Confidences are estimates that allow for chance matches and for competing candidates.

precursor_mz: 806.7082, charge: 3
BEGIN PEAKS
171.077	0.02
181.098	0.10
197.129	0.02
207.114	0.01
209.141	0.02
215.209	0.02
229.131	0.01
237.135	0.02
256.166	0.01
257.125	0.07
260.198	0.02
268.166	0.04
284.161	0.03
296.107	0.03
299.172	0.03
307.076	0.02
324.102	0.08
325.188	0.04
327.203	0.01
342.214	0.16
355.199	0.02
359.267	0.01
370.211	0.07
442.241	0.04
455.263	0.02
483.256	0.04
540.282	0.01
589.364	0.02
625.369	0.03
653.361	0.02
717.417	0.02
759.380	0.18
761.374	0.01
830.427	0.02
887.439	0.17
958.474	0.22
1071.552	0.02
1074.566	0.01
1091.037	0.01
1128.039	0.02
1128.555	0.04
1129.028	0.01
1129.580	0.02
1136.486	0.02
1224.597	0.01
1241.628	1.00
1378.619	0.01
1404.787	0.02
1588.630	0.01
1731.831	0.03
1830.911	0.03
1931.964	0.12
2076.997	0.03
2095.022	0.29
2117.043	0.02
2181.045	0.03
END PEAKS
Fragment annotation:
  260.198 y2 +LK
  359.267 y3 +V
  589.364 y5 +TE
  717.417 y6 +Q
  1074.566 y9 +DEI
  1731.831 y14
  1830.911 y15 +V
  1931.964 y16 +T
  2095.022 y17 +Y
  1128.039 y18²⁺ +C[+57.0215]
  324.102 b2 +YC[+57.0215]
  1588.630 b12
  2076.997 y17-H2O
  296.107 a2
ID: YC[+57.0215]YTVNREEEDEIQTEVLK 0.99
Elemental formula: C103H160N26O39S; Error: -1.2 ppm; Share of listed intensity explained: 21%; Bonds covered: 11 of 18; Protein match: Drebrin-like protein A isoform X1 (si:dkey-40c11.2, F1QWF1); Protein positions: 661-679; Stretches of unproven order: N6-E10, D11-E12, T15-E16, L18-K19

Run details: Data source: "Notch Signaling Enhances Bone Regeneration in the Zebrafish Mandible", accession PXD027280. The sample was prepared from Danio rerio. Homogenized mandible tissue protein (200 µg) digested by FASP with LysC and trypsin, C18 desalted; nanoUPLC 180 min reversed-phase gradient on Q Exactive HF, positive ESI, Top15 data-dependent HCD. The peptides come from proteins digested with trypsin. The instrument used was Q Exactive HF. Peaks come from MaxQuant's processed lists, in which most multiply charged fragments are given as 1+.